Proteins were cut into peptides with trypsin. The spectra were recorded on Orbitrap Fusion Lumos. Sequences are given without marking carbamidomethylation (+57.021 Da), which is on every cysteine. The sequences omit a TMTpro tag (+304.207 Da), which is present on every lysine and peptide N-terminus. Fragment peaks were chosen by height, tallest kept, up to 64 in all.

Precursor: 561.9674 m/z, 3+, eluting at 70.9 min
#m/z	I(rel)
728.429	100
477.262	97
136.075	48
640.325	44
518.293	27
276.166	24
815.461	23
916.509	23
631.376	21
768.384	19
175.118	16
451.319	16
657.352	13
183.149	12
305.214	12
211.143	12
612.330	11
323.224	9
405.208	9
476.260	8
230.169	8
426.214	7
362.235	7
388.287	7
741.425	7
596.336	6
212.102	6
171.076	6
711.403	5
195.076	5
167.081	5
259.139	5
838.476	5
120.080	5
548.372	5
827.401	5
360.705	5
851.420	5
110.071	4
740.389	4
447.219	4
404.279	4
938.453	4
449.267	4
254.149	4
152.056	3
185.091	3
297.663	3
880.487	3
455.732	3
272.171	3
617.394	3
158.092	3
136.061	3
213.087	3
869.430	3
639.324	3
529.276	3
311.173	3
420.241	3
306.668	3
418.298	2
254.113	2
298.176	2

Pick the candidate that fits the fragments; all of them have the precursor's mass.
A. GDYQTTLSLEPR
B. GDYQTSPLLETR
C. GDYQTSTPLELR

B, sequence GDYQTSPLLETR. Ion types: b and y; matched: 9 for A, 13 for B and 9 for C.

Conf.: confident
Peak identities: 175.118 [y1], 276.166 [y2], 405.208 [y3], 518.293 [y4], 631.376 [y5], 728.429 [y6], 815.461 [y7], 916.509 [y8], 362.235 [b1], 477.262 [b2], 640.325 [b3], 768.384 [b4], 869.430 [b5], 158.092 [y1-NH3], 259.139 [y2-NH3], 711.403 [y6-NH3], 851.420 [b5-H2O], 938.453 [b6-H2O], 449.267 [a2], 612.330 [a3], 740.389 [a4], 167.081 [int. SP-H2O], 183.149 [int. PL-CO], 185.091 [int. SP], 211.143 [int. PL], 298.176 [int. SPL], 136.075 [Y immonium], 305.214 [whole tag]